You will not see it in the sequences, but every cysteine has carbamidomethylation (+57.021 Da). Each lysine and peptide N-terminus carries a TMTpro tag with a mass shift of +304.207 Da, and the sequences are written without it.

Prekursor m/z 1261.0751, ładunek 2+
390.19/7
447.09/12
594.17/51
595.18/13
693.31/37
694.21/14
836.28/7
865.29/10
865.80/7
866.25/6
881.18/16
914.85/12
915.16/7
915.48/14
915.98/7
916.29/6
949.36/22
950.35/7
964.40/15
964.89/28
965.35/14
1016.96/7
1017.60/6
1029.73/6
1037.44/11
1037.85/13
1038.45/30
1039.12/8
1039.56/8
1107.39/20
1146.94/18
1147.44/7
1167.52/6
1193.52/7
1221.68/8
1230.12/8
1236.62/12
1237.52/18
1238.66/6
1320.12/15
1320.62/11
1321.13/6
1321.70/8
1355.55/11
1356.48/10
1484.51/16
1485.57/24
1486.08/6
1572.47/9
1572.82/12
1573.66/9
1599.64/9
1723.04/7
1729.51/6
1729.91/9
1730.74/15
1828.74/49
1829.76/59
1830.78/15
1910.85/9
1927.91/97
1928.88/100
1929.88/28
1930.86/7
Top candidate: QCQDLGTFTENMVVFGCPN 99%
PTMs: only the fixed ones; Chemical formula: C101[13C]7H166N26[15N]2O35S3; Error: -2.0 ppm; Matched intensity: 47%; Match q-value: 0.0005; Residues the ladder does not order: Q1-D4, G6-T7, F8-T9, N11-M12, C17-N19
Annotation:
y3: 390.19
y4: 447.09
y5: 594.17
y5 iso1: 595.18
y6 or a3: 693.31
b4: 836.28
b5: 949.36
b5 iso1: 950.35
y9: 1037.44
b7: 1107.39
b8-H2O: 1236.62
b8-NH3: 1237.52
b8-NH3 iso1: 1238.66
b9: 1355.55
b9 iso1: 1356.48
b10: 1484.51
y14: 1572.82
y14 iso1: 1573.66
b12: 1729.91
b13: 1828.74
b13 iso1: 1829.76
b14-NH3 or y17-H2O: 1910.85
b14: 1927.91

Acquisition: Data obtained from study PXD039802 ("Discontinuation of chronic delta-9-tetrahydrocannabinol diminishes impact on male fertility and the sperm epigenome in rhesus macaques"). The sample analysed here came from Macaca mulatta. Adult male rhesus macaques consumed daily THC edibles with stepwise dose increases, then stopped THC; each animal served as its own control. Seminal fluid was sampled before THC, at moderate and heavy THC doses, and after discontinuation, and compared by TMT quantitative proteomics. Seminal fluid proteins digested on S-Trap micro with trypsin, labelled with TMTpro 18-plex in two plexes with pooled references; 2D reversed-phase fractionation (20 fractions), 140-min LC, Orbitrap Fusion SPS-MS3. Recorded for this sample: run type: fraction series; material: seminal fluid; mixed conditions: pre-THC, moderate THC, heavy THC and post-discontinuation samples plus pooled reference. Proteins were cut into peptides with trypsin. The instrument in this experiment was Orbitrap Fusion. The fragment scans are low resolution (about ±0.5 m/z).